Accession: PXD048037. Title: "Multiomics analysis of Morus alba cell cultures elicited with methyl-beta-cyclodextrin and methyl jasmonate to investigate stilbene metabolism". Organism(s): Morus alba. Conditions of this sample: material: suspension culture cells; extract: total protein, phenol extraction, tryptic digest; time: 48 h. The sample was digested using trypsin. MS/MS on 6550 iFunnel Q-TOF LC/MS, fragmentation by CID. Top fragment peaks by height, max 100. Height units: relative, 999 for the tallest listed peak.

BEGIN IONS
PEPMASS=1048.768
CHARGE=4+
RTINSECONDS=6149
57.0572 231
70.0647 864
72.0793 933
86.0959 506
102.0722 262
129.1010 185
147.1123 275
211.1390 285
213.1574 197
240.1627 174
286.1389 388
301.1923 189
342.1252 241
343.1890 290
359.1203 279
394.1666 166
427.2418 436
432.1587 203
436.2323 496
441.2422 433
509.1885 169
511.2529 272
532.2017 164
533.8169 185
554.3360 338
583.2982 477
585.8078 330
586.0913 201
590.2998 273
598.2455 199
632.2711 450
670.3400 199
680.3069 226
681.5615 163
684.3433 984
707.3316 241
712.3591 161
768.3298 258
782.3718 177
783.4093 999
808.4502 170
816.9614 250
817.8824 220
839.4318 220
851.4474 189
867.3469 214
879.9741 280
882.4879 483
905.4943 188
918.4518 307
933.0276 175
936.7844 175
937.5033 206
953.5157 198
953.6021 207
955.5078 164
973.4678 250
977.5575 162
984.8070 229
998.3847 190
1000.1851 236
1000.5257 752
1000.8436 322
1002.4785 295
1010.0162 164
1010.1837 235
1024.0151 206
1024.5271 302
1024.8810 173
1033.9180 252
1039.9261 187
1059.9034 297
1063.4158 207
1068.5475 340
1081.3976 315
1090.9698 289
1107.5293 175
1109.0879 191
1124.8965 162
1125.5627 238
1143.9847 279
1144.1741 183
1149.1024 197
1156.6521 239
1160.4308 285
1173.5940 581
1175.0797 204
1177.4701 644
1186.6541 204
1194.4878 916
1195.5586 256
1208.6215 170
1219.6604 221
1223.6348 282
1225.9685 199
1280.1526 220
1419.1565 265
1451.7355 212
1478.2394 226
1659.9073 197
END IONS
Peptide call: EETNSNDQYLPPFVIVDENGKPVGPIVDGDAVVTFNFR 0.90
PTMs: none
Theoretical neutral mass: 4191.0437 Da
Order taken from the database: E1-Y9, P11-V16, D17-K21, P22-I26, V27-D28, N36-R38
Ions assigned: 70.0647 = imm(P) | 72.0793 = imm(V) | 86.0959 = imm(L/I) | 286.1389 = DAV internal | 342.1252 = b3-H2O | 359.1203 = DEN internal | 436.2323 = y3 | 554.3360 = PPFVI internal | 583.2982 = y4 | 670.3400 = y12++ | 684.3433 = y5 | 783.4093 = y6 | 882.4879 = y7 | 953.5157 = y8 | 1000.1851 = y28+++ | 1000.5257 = y28+++ 13C | 1063.4158 = b9-H2O | 1068.5475 = y9 | 1081.3976 = b9 | 1125.5627 = y10 | 1173.5940 = y22++ | 1177.4701 = b10-NH3 | 1194.4878 = b10 | 1195.5586 = b21++